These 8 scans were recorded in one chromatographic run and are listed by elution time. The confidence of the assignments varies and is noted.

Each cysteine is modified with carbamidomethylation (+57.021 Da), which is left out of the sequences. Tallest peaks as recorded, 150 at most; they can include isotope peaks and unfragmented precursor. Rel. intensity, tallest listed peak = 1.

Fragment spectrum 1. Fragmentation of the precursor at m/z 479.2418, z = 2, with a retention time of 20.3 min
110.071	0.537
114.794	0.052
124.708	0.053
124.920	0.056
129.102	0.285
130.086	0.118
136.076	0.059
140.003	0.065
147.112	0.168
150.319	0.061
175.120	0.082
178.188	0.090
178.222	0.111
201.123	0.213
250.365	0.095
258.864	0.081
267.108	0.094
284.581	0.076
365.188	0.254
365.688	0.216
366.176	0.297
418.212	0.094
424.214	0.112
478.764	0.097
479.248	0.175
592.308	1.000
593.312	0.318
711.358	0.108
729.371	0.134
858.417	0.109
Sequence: VEHPAGGYK
Certainty: firm, 99%
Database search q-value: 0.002
Assignments:
ion	m/z
y6	592.308
imm. H	110.071
y6 iso1	593.312
b3	366.176
y1-H2O	129.102
y7^2	365.188
y7^2 iso1	365.688
a2	201.123
y1	147.112
y7	729.371
y1-NH3	130.086
y4	424.214
y8	858.417
int. EH	267.108
imm. Y	136.076

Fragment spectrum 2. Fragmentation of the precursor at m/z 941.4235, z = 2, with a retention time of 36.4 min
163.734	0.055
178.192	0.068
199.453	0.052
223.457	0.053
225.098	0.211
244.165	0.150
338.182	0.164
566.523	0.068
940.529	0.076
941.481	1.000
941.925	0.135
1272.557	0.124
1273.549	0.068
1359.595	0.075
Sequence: SHLGQSPEGCSSYTFPK
Certainty: good, 90%
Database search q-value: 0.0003
Assignments:
ion	m/z
b2	225.098
b3	338.182
y2	244.165
y11	1272.557
y12	1359.595
y11 iso1	1273.549

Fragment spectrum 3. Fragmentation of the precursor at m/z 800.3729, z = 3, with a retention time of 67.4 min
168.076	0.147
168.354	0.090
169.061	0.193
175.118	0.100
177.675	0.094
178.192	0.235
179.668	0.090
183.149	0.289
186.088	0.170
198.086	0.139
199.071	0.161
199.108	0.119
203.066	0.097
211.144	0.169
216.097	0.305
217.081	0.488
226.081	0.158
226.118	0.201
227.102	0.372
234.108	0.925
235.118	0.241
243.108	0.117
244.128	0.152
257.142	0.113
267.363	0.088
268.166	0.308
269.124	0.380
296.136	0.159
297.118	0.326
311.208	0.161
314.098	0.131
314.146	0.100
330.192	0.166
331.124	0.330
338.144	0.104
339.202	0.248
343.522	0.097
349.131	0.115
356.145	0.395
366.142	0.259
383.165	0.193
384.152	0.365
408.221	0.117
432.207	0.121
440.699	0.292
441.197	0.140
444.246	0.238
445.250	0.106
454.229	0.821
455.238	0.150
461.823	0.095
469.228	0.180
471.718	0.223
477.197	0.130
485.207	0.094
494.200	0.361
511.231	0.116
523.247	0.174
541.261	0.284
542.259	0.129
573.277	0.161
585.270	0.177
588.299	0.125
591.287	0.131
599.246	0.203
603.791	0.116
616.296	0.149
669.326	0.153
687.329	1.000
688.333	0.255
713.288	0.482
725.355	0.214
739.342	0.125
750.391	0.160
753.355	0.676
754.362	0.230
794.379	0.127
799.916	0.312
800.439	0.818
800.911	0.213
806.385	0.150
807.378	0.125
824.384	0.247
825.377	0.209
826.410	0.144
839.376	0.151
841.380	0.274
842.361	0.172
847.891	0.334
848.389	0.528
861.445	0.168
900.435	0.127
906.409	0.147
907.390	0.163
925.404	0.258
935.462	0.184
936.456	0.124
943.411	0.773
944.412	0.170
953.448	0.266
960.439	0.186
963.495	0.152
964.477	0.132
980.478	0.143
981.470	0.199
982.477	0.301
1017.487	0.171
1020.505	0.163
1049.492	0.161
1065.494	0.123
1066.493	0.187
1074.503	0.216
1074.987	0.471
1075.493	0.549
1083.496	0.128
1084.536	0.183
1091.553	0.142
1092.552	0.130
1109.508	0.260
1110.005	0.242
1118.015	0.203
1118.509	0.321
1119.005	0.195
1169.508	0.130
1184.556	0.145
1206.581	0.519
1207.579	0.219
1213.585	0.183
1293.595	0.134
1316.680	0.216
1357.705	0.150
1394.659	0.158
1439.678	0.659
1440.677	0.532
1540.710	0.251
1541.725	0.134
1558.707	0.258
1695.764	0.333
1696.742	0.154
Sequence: QGGASQSDKTPEELFHPLGADSQ
Certainty: good, 90%
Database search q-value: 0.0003
Assignments:
ion	m/z
y7	687.329
y2	234.108
int. PLGAD	454.229
b10-NH3	943.411
int. PEELFH	753.355
y13	1439.678
b21-NH3^2 iso1	1075.493
y13 iso1	1440.677
b16-NH3^2	848.389
y2-NH3	217.081
b8-H2O	713.288
b21-NH3^2	1074.987
int. PEE	356.145
int. PE	227.102
b5-NH3	384.152
b16-H2O^2	847.891
b16-NH3	1695.764
y3-H2O	331.124
b4-NH3	297.118
b22-NH3^2	1118.509
int. PLG	268.166
y2-H2O	216.097
int. PL-CO	183.149
int. PLGADS	541.261
b9-H2O	841.380
y9-H2O	953.448
b15-NH3	1558.707
y7 iso1	688.333
y14	1540.710
int. PLGA	339.202
y8	824.384
int. HP	235.118
int. PEELFH iso1	754.362
b10-H2O^2	471.718
b21-H2O^2	1074.503
b22-H2O^2	1118.015
b7-NH3	599.246
b19-H2O^2	981.470
b22-NH3^2 iso1	1119.005
b2-NH3	169.061
b5-H2O	383.165
b10	960.439
y10	1084.536
y11	1213.585
int. PEEL	469.228
b9-NH3	842.361
b20-NH3^2	1017.487
b2	186.088
b10-NH3 iso1	944.412
int. PL	211.144
b4-H2O	296.136
b3-NH3	226.081
y7-H2O	669.326
int. DK	244.128
y8-H2O	806.385
int. PEELF	616.296
b2-H2O	168.076
y15-NH3^2	826.410
y14 iso1	1541.725
y5	477.197
b12-NH3	1169.508
int. PLGADS iso1	542.259
b21^2	1083.496
prec-H2O^3	794.379
y8-NH3	807.378
int. SDKT	432.207
int. TP	199.108
b3	243.108
b6-H2O	511.231
y3	349.131
b4	314.146
int. SD	203.066

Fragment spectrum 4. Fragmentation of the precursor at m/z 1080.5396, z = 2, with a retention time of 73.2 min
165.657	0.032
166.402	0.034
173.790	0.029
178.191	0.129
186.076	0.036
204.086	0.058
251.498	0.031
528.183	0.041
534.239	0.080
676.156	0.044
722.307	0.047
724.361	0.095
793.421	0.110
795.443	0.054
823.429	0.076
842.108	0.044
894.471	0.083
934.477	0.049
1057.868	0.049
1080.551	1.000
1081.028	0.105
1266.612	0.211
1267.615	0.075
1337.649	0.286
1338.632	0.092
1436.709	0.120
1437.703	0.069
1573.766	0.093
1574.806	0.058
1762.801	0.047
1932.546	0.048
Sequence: AEATTLHVAPQ(deam)GTAMAVSTFR
Certainty: tentative, 50%
Alternatives: something else, tentative, 50%
Assignments:
ion	m/z
y13	1337.649
y12	1266.612
y14	1436.709
b7	724.361
y15	1573.766
b9	894.471
b8	823.429
y12 iso1	1267.615
y14 iso1	1437.703

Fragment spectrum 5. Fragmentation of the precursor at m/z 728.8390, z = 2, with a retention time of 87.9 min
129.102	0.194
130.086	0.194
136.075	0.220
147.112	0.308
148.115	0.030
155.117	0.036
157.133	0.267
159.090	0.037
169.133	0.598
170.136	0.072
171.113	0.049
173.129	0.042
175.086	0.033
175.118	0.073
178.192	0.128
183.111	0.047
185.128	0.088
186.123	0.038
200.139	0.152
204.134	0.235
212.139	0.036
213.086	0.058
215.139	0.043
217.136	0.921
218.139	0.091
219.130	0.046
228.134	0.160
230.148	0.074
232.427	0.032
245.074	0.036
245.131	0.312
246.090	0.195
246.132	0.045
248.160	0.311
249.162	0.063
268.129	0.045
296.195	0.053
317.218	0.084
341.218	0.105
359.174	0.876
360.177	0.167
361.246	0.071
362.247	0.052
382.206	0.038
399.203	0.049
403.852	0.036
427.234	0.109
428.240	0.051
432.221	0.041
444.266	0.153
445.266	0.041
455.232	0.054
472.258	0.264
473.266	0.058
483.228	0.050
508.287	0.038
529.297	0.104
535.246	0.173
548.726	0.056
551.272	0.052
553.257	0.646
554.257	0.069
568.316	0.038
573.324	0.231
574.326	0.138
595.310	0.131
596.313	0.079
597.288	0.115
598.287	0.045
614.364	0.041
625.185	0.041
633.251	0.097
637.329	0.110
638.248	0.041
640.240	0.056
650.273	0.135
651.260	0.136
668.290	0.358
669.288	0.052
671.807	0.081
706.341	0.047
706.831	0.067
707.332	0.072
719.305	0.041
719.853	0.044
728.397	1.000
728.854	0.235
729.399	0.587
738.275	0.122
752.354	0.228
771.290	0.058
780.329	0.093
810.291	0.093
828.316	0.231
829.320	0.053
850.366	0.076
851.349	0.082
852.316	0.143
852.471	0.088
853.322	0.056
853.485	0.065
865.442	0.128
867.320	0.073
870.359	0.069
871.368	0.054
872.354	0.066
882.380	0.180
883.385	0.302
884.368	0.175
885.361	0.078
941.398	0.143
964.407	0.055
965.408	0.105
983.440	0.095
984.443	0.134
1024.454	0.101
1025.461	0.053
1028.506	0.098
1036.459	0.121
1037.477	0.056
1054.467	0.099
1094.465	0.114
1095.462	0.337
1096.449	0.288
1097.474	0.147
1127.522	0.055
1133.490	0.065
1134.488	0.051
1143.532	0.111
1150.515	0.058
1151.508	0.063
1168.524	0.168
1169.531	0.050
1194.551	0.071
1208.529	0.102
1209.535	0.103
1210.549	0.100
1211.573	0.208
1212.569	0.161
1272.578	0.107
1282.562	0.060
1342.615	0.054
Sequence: IMNLICDPDLTK + an aluminium ion in place of three protons (+23.958 Da) (site open)
Certainty: good, 90%
Assignments:
ion	m/z
a2	217.136
b3	359.174
b2	245.131
y2	248.160
y1	147.112
b9	1096.449
b4	472.258
y5	573.324
y1-H2O	129.102
y1-NH3	130.086
b7	884.368
b3 iso1	360.177
a4	444.266
y5 iso1	574.326
int. NLI	341.218
b10	1209.535
a2 iso1	218.139
y2-H2O	230.148
b7-NH3	867.320
y3	361.246
y10-H2O	1194.551
y7	872.354
y2 iso1	249.162
b4 iso1	473.266
b4-NH3	455.232
b2 iso1	246.132
a4 iso1	445.266
b5-NH3	568.316
y1 iso1	148.115

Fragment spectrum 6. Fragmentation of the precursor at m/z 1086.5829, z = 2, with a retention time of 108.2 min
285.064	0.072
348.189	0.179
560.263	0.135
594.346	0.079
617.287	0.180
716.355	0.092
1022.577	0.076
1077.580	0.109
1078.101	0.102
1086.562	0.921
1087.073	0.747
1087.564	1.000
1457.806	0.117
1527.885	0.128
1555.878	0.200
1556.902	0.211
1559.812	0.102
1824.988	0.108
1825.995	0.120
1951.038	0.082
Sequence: GLTFTLRPGEVTALVGPN(deam)GSGK
Certainty: tentative, 60%
Alternatives: something else, tentative, 40%
Assignments:
ion	m/z
b15	1555.878
y7	617.287
y4	348.189
y6	560.263
a15	1527.885
b18 iso1	1825.995
prec-H2O^2	1077.580
b18	1824.988
y8	716.355
b20-H2O	1951.038

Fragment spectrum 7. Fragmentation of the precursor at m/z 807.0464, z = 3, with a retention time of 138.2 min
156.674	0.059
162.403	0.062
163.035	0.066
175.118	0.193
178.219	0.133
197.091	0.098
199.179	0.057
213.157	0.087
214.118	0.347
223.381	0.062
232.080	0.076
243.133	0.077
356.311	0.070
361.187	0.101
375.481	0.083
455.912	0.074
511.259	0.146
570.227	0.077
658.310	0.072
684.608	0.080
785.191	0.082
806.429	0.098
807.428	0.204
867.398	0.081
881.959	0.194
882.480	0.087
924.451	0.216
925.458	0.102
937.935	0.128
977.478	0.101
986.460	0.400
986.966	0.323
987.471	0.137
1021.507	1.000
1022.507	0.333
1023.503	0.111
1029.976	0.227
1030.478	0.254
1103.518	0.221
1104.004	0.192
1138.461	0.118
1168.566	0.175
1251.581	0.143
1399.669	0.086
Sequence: VNFSPPGDTNSLFPGTWYLER plus a sodium ion in place of a proton (+21.982 Da), site not determined
Certainty: tentative, 40%
Alternatives: something else, tentative, 60%
Assignments:
ion	m/z
y8	1021.507
y17^2	986.460
b2	214.118
y8 iso1	1022.507
y17^2 iso1	986.966
y18^2 iso1	1030.478
y18^2	1029.976
y19^2	1103.518
y7	924.451
y1	175.118
y9	1168.566
y8^2	511.259
y17^2 iso2	987.471
y16^2	937.935
b11	1138.461
y8 iso2	1023.503
y7 iso1	925.458
b3	361.187
b2-NH3	197.091
int. LE	243.133

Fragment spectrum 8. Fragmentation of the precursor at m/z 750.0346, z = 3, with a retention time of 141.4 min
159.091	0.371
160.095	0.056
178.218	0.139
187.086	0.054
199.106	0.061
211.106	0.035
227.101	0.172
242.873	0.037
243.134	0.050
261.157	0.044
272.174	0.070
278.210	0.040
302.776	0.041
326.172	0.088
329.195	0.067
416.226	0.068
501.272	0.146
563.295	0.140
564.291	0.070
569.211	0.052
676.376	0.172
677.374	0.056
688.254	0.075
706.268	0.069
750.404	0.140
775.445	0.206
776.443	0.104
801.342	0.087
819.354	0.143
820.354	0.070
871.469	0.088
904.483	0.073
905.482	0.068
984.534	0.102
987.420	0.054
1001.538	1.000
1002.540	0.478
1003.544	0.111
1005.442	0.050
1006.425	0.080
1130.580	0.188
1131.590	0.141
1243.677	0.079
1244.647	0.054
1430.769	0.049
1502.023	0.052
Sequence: LCSDETIWLEPEVLFSGPR
Certainty: firm, 99%
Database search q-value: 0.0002
Assignments:
ion	m/z
y9	1001.538
y9 iso1	1002.540
imm. W	159.091
y7	775.445
y10	1130.580
y6	676.376
int. EP	227.101
y9^2	501.272
b7	819.354
y10 iso1	1131.590
y5	563.295
y9 iso2	1003.544
y7 iso1	776.443
y9-NH3	984.534
int. PEV	326.172
b7-H2O	801.342
y11	1243.677
b6-H2O	688.254
y8	904.483
y2	272.174
b7 iso1	820.354
b6	706.268
y8 iso1	905.482
y4	416.226
y3	329.195
int. EP-CO	199.106
imm. W iso1	160.095
y6 iso1	677.374
b8-H2O	987.420
int. LE	243.134
b8	1005.442
int. LF	261.157

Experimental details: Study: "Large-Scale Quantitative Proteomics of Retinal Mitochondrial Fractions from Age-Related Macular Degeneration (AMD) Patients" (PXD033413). Sample: Homo sapiens. Sample details: material: retinal pigment epithelium, organelle-enriched fraction; clinical group: early AMD (Minnesota Grading System stage 2). Proteins were digested with trypsin. Instrument of acquisition: Orbitrap Fusion Lumos.